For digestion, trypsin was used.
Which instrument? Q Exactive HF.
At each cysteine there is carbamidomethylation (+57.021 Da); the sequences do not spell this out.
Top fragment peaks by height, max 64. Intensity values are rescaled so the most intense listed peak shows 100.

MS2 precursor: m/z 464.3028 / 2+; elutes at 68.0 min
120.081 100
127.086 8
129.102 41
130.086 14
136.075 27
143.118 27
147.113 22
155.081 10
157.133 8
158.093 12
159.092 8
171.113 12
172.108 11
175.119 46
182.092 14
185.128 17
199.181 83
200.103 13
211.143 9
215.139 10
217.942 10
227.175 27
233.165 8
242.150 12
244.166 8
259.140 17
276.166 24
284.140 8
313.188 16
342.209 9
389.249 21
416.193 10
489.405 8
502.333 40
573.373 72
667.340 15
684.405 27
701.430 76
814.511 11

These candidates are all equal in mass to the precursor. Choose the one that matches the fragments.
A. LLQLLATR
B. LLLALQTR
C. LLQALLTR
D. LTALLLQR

C; LLQALLTR. Totals of matched b and y ions: 6 for A, 5 for B, 8 for C and 3 for D.

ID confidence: 99%
Annotation: a2 at 199.181, y6 at 701.430, y5 at 573.373, y1 at 175.119, y4 at 502.333, b2 at 227.175, y6-NH3 at 684.405, y2 at 276.166, y3 at 389.249, AL internal at 185.128, y2-NH3 at 259.140, LQA internal at 313.188, QA internal at 200.103, y1-NH3 at 158.093, LQ internal at 242.150, y7 at 814.511, QA-CO internal at 172.108, LT internal at 215.139, y6-H2O(2+) at 342.209, AL-CO internal at 157.133